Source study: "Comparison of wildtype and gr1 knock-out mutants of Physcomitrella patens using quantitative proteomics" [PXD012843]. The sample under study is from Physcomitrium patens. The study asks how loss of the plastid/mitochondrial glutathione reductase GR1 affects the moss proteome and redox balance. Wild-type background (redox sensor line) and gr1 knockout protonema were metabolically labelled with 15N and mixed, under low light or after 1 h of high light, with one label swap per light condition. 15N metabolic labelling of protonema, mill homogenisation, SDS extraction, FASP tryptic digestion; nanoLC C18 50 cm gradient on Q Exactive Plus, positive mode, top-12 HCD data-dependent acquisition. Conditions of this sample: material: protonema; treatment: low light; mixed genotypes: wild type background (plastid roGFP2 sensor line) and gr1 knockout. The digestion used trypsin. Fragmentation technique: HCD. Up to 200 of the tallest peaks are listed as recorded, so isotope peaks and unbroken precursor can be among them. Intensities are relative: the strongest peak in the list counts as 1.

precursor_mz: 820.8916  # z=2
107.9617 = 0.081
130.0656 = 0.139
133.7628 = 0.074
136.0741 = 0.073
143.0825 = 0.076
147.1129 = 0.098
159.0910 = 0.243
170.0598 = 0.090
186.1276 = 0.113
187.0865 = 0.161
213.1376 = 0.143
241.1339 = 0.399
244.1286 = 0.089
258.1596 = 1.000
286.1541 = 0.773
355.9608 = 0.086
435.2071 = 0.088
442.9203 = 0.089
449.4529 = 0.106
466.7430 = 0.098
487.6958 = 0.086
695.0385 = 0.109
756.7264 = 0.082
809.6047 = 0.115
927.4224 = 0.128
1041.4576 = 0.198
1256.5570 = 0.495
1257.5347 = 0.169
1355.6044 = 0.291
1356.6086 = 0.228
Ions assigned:
- 147.1129: y1
- 927.4224: y8
- 1041.4576: y9
- 1256.5570: y11
- 1355.6044: y12
- 286.1541: b2
- 258.1596: a2
- 136.0741: imm Y
- 159.0910: imm W
- 1356.6086: y12 isotope
ID: WVVSQNSEYGGTWK (90%)
Calculated mass: 1639.7631 Da; Precursor error: +3.4 ppm; Backbone bonds with an ion: 5 of 13; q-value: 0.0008; Protein: Calnexin (LOC112279926, A0A2K1KUN5); Residues: 45-58